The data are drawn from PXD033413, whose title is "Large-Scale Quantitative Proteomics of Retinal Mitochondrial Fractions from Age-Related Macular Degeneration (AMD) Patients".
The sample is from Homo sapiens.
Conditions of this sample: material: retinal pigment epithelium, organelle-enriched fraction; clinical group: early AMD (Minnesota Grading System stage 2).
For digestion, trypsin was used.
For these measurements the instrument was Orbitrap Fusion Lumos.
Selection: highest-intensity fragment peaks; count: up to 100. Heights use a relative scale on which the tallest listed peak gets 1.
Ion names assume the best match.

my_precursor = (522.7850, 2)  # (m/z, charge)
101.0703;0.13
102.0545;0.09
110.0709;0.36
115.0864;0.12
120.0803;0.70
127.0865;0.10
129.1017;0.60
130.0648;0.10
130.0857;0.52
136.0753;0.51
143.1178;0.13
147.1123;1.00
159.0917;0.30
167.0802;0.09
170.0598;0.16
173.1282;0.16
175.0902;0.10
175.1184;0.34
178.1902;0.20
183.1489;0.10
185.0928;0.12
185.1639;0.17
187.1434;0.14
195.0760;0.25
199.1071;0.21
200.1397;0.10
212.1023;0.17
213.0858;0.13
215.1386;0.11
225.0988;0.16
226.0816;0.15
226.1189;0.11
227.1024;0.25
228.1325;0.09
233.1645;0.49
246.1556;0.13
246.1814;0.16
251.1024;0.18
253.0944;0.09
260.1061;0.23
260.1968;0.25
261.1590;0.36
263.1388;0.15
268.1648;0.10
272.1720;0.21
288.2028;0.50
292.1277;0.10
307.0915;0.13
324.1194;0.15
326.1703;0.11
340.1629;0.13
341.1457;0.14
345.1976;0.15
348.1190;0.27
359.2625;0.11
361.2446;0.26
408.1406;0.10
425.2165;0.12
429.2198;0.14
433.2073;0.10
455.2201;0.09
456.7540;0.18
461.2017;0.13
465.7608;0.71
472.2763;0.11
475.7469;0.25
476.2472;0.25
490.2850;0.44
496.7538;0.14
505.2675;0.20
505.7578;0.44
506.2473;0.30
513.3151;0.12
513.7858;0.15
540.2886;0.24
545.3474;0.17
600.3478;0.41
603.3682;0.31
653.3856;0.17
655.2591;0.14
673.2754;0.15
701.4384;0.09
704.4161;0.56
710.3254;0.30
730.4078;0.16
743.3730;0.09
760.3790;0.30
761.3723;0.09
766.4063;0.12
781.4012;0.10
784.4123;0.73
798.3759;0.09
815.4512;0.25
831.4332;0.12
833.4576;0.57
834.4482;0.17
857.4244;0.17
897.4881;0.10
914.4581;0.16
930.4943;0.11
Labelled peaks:
110.0709  imm(H)
120.0803  imm(F)
175.1184  y1
233.1645  a2
261.1590  b2
288.2028  y2
513.7858  prec-H2O++
540.2886  y4
766.4063  y6-H2O
784.4123  y6
897.4881  y7
Potential peptides:
#1 FIMLHDIR, probability 98%
PTMs: none | Elemental formula: C48H77N13O11S | Theoretical neutral mass: 1043.5586 Da | Mass error: -3.0 ppm | From protein: Trafficking protein particle complex subunit 2 (TRAPPC2, P0DI81) | Precursor neutral mass: 1043.555 Da | Order not shown by the fragments: M3-L4, H5-D6